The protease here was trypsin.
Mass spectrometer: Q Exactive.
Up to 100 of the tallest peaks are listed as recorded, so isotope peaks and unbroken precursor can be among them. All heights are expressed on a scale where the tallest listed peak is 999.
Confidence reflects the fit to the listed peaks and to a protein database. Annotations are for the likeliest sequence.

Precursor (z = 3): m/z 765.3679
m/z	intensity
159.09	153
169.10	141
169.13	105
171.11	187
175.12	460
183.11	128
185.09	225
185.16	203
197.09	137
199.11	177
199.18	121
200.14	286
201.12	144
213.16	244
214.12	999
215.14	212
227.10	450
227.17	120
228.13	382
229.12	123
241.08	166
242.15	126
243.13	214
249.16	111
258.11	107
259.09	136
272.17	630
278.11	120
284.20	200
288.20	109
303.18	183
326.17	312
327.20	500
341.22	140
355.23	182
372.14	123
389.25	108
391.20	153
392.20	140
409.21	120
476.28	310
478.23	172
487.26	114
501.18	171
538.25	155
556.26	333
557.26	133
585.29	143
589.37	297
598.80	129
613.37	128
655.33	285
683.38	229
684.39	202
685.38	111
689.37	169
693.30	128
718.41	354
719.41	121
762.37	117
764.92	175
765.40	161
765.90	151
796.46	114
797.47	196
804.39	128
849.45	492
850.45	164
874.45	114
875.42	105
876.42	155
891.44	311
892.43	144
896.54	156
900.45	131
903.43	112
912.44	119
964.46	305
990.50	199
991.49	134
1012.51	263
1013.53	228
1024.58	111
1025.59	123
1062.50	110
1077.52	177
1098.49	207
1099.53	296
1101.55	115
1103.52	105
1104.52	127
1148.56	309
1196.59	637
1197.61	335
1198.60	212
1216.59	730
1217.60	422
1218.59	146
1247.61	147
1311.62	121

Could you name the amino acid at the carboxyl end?
Residue: arginine (R).

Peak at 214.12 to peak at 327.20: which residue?
The peaks are 113.08 apart, matching leucine or isoleucine (L/I) with residue mass 113.08.

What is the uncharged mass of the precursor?
Subtract 1.00728 from the m/z and multiply the result by 3: 2293.082 Da.

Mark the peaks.
y1 +R (175.12), y5 (689.37), y6 +D (804.39), y7 +S (891.44), y8 +V (990.50), y10 +PE (1216.59), b2 +VN (214.12), b3 +I (327.20), b2-NH3 (197.09), y10 iso1 (1217.60), y10 iso2 (1218.59)

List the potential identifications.
1. VNIVINYDM[+15.9949]PEVSDTYLHR: good, 90%